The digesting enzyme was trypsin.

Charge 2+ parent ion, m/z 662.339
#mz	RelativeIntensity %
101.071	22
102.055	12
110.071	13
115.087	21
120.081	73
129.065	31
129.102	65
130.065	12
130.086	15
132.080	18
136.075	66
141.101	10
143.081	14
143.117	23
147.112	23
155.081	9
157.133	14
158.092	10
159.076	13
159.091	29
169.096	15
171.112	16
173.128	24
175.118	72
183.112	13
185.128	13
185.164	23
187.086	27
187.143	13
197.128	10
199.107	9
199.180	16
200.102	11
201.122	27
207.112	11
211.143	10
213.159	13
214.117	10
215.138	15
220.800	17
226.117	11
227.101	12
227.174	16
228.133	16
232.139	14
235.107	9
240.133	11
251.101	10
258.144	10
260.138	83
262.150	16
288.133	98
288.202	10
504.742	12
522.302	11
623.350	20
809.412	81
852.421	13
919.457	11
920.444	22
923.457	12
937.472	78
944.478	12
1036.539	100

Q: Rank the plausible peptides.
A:
- TWVQGETFVTR (confident, 99%)

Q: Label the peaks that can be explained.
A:
m/z 101.071: Q immonium
m/z 102.055: E immonium
m/z 120.081: F immonium
m/z 158.092: y1-NH3+
m/z 159.091: W immonium
m/z 173.128: int VT-CO
m/z 175.118: y1+
m/z 183.112: int VT-H2O
m/z 201.122: int VT
m/z 228.133: int VQ
m/z 260.138: a2+
m/z 288.133: b2+
m/z 522.302: y4+
m/z 623.350: y5+
m/z 809.412: y7+
m/z 919.457: y8-H2O+
m/z 920.444: y8-NH3+
m/z 937.472: y8+
m/z 1036.539: y9+